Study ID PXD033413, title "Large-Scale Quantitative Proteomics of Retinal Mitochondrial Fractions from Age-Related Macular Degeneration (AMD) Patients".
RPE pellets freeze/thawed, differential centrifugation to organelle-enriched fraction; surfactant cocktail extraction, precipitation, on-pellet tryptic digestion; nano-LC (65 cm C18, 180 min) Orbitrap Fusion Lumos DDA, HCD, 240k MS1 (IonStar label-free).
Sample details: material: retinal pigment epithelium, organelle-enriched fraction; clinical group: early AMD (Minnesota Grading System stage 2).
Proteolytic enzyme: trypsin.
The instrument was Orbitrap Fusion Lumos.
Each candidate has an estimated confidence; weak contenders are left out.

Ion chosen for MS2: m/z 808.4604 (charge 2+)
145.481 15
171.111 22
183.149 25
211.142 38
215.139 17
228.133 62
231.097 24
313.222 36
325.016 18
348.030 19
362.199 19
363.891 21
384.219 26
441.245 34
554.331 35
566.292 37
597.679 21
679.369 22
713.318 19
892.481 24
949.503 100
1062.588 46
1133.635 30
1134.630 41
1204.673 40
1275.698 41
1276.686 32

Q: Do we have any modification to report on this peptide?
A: No.

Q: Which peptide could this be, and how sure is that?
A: VAGIAAALGGGVLGFTGGK
How sure: 0.99
Competing matches: none found

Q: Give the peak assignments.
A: y(4) 362.199 | y(6) 566.292 | y(7) 679.369 | y(10) 892.481 | y(11) 949.503 | y(12) 1062.588 | y(13) 1133.635 | y(14) 1204.673 | y(15) 1275.698 | b(2) 171.111 | b(3) 228.133 | b(7) 554.331 | y(13) 13C 1134.630

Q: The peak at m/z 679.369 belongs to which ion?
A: m/z 679.369 = y(7); the last 7 residues (LGFTGGK), charge 1+.

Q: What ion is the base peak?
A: The identity of the m/z 949.503 peak is y(11): the last 11 residues (GGGVLGFTGGK), charge 1+.

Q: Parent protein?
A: Syntaxin-17 (STX17, P56962), residues 255 to 273.